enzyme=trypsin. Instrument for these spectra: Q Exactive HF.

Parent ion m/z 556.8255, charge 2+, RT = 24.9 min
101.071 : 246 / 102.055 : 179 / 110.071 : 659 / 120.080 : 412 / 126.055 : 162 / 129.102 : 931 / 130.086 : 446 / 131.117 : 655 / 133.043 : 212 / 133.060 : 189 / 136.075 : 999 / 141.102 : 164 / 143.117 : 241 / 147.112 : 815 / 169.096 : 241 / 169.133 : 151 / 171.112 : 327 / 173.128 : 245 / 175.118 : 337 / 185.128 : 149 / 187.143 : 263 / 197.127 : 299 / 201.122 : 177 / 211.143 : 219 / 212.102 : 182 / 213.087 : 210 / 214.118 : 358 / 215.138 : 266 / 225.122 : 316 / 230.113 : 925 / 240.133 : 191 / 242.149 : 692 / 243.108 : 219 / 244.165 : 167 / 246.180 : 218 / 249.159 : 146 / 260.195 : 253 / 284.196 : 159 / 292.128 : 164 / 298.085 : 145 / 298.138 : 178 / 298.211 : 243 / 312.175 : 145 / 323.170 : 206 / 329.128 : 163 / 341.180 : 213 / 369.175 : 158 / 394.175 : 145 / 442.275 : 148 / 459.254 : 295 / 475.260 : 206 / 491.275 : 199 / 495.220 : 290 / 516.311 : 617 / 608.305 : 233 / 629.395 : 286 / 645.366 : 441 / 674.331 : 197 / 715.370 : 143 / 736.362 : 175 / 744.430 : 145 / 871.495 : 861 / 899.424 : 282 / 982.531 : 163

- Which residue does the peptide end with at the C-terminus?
  K, that is, lysine.

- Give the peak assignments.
  y1+ +K 147.112 | y2+ +V 246.180 | y5+ +GNV 516.311 | y6+ +I 629.395 | y8+ +NQ 871.495 | b2+ +LQ 242.149 | y1-H2O+ 129.102 | y1-NH3+ 130.086 | y9-NH3+ 982.531 | b2-NH3+ 225.122 | Imm-Q 101.071

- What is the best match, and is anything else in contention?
  1. LQNQIGNVVK [99%]

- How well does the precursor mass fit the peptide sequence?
  The calculated m/z comes out at 556.8248, for an error of +1.3 ppm.

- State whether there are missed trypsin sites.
  No missed sites.

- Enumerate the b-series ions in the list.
  b2.

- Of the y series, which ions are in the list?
  y1, y2, y5, y6 and y8.